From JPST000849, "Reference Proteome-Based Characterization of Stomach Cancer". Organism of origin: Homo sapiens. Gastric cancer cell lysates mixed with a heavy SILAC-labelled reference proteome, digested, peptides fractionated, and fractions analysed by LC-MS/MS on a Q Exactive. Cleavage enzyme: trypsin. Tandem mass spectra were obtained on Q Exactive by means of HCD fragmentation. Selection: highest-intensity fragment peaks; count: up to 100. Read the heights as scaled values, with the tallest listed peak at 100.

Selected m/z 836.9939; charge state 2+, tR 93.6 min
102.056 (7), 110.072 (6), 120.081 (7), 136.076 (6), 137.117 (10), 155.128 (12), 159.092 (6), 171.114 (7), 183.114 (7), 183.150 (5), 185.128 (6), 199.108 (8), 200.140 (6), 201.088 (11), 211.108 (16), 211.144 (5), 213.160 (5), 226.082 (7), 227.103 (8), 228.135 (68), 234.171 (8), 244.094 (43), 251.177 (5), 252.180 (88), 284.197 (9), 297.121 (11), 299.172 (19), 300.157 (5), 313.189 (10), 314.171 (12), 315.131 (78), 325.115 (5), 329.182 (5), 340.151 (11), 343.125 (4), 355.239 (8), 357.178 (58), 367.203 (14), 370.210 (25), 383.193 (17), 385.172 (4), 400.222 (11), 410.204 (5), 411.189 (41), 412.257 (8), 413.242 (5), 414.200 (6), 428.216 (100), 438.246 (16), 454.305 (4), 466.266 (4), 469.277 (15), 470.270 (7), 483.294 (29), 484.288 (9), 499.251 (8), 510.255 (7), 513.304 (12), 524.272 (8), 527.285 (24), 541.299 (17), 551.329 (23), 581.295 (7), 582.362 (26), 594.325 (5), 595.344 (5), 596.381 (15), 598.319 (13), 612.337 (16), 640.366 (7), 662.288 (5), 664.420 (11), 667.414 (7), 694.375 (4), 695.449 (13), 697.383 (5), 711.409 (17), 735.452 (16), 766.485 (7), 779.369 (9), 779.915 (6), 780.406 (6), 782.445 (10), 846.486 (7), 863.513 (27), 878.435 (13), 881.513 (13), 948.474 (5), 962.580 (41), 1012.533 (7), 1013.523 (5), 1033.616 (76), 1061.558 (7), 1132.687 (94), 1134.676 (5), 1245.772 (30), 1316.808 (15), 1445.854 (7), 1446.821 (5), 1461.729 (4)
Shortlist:
* INEAIVAVQAIIADPK[+8.0142] (prob. 0.99)
Formula: C69[13C]6H129N17[15N]2O23; Theoretical neutral mass: 1671.9651 Da; Precursor error: +4.9 ppm; Share of listed intensity explained: 72%; Backbone bonds with an ion: 13 of 15; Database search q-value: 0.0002; From protein: RNA transcription, translation and transport factor protein (RTRAF, Q9Y224); Stretches of unproven order: I1-N2, A13-D14
Fragment matches: immonium E 102.06; y1-H2O+ 137.12; y1+ 155.13; int. VA 171.11; int. AI 185.13; a2+ 200.14; int. EA 201.09; b2-NH3+ 211.11; int. IV 213.16; int. NE-H2O 226.08; b2+ 228.14; y2-H2O+ 234.17; int. NE 244.09; y2+ 252.18; int. AIV 284.20; int. NEA-H2O 297.12; int. AVQ 299.17; int. IAD 300.16; int. QAI 313.19; int. EAI 314.17; int. NEA 315.13; a3+ 329.18; b3-NH3+ 340.15; b3+ 357.18; int. AVQA 370.21; a4+ 400.22; b4-H2O+ 410.20; b4-NH3+ 411.19; int. VQAI 412.26; int. EAIV 413.24; b4+ 428.22; y4+ 438.25; a5+ 513.30; b5-NH3+ 524.27; b5+ 541.30; y5+ 551.33; b6+ 640.37; y6+ 664.42; b7-NH3+ 694.38; b7+ 711.41; y7+ 735.45; y8-NH3+ 846.49; y8+ 863.51; y9+ 962.58; y10+ 1033.62; y11+ 1132.69; y12+ 1245.77; y13+ 1316.81; y14+ 1445.85